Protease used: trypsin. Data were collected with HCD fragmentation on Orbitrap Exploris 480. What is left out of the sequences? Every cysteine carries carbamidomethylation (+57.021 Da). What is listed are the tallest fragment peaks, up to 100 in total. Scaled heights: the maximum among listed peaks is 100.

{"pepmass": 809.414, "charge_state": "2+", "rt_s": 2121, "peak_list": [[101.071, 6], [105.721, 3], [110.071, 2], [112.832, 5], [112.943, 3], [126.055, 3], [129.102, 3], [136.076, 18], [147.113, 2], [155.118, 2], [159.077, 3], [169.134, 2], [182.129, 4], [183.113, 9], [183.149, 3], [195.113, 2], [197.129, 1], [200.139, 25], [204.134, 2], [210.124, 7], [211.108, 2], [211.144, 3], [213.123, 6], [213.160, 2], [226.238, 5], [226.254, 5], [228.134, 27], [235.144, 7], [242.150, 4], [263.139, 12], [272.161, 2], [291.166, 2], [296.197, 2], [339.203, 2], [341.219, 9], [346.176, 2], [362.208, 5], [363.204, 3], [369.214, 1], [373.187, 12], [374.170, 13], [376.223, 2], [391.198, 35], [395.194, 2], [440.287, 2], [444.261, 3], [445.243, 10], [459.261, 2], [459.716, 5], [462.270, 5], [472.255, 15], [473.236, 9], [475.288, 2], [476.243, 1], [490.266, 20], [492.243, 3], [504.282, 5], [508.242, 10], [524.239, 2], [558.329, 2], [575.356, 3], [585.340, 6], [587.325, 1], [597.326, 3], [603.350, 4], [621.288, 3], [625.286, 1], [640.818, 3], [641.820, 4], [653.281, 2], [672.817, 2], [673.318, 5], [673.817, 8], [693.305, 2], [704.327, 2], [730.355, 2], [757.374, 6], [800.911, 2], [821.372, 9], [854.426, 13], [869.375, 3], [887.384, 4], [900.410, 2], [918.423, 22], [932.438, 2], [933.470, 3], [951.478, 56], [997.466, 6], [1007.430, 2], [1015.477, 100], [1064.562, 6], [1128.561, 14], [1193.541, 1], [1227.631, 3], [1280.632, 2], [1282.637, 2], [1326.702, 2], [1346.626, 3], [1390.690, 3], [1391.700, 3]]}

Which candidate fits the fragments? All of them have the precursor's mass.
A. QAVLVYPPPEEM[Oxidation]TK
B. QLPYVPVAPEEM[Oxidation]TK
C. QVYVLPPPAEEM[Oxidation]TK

QVYVLPPPAEEM[Oxidation]TK, listed as C.

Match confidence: 99%
Fragment ions:
101.071 → a1
129.102 → y1-H2O
136.076 → imm Y
147.113 → y1
183.149 → int LP-CO
195.113 → int PP
200.139 → a2
210.124 → b2-H2O
211.108 → b2-NH3
211.144 → int LP
213.160 → int VL
228.134 → b2
235.144 → int VY-CO
263.139 → int VY
362.208 → int VYV
363.204 → a3
373.187 → b3-H2O
374.170 → b3-NH3
376.223 → int YVL
391.198 → b3
395.194 → y3
459.716 → y8^2+
462.270 → a4
472.255 → b4-H2O
473.236 → b4-NH3
475.288 → int VYVL
476.243 → y9-CH4SO^2+
490.266 → b4
492.243 → int PPPAE
508.242 → y9^2+
524.239 → y4
575.356 → a5
585.340 → b5-H2O
603.350 → b5
621.288 → int PPPAEE
653.281 → y5
757.374 → y7-CH4SO
821.372 → y7
854.426 → y8-CH4SO
900.410 → y8-H2O
918.423 → y8
951.478 → y9-CH4SO
997.466 → y9-H2O
1015.477 → y9
1064.562 → y10-CH4SO
1128.561 → y10
1227.631 → y11
1326.702 → y12-CH4SO
1390.690 → y12
1391.700 → y12 13C